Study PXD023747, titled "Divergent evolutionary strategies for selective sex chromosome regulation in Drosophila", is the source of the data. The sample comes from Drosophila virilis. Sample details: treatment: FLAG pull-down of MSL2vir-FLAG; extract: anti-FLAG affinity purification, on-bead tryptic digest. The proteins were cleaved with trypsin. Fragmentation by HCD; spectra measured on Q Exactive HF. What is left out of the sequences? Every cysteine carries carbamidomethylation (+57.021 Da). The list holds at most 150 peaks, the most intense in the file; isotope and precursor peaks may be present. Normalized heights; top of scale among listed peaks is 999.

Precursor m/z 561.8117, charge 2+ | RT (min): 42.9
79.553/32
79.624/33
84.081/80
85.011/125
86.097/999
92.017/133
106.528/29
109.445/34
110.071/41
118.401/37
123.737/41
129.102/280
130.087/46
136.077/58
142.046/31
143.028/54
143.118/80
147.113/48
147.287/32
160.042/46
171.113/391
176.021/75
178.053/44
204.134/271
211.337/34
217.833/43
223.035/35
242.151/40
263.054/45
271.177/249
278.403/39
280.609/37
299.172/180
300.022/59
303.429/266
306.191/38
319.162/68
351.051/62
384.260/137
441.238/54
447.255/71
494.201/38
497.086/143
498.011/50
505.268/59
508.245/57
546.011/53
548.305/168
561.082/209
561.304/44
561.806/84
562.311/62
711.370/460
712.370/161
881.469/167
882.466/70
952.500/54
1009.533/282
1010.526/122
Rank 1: IGAGIYTKDGK
Assignment confidence: near certain
Mods: none
Calculated monoisotopic mass: 1121.6081 Da
Error: +0.7 ppm
Explained intensity: 64%
Bonds covered: 10 of 10
Precursor neutral mass: 1121.609 Da
Peak labels: 147.113 (y1), 204.134 (y2), 319.162 (y3), 447.255 (y4), 548.305 (y5), 711.370 (y6), 881.469 (y8), 441.238 (y8++), 952.500 (y9), 1009.533 (y10), 505.268 (y10++), 171.113 (b2), 242.151 (b3), 299.172 (b4), 129.102 (y1-H2O), 130.087 (y1-NH3), 143.118 (a2), 271.177 (a4), 84.081 (imm. K-NH3), 86.097 (imm. L/I), 136.077 (imm. Y), 712.370 (y6 isotope), 882.466 (y8 isotope)